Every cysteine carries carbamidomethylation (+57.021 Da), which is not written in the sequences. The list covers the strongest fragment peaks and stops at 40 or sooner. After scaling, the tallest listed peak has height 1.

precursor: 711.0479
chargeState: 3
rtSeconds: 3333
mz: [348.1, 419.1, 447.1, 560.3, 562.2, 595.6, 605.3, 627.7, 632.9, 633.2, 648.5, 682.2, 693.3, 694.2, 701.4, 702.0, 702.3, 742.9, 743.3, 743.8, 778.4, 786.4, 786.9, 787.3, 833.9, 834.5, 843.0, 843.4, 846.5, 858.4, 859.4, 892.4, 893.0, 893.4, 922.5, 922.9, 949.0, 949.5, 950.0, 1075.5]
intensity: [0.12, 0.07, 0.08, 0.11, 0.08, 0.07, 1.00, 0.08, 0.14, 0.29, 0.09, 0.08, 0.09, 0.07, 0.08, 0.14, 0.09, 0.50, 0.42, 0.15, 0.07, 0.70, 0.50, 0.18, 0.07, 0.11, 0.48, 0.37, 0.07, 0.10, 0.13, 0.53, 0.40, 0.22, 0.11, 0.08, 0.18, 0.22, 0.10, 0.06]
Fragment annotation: 742.9 -> y14^2+ | 786.4 -> y15^2+ +S | 843.0 -> y16^2+ +L | 892.4 -> y17^2+ +V | 595.6 -> y17^3+ | 949.5 -> y18^2+ +I | 633.2 -> y18^3+ | 348.1 -> b3 +AYI | 447.1 -> b4 +V | 560.3 -> b5 +L | 1075.5 -> b10 | 858.4 -> b17^2+ | 922.5 -> b18^2+ +E | 833.9 -> y16-18^2+ | 419.1 -> a4
Best match: AYIVLSPGHHPSEALAAEIR, probability 99%
Mods: none
Formula: C96H151N27O28
Calculated monoisotopic mass: 2130.1222 Da
Mass error: -0.1 ppm
Cleavages seen: 8 of 19
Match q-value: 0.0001
Source protein: AMP-binding protein (GR206_06885, A0A6N9ZB60)
Location: 481-500
Observed mass: 2130.122 Da
Residues whose order the peaks leave open: A1-Y2, P7-H10, P11-A17, I19-R20

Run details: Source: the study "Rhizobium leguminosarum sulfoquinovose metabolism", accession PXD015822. Source organism: Rhizobium cf. leguminosarum. Experimental condition: material: whole cell lysate; treatment: sulfoquinovose. Protein digestion was performed with trypsin. Tandem mass spectra were obtained on LTQ Orbitrap Elite by means of CID fragmentation. Low-resolution MS/MS; allow 0.5 m/z on fragment masses.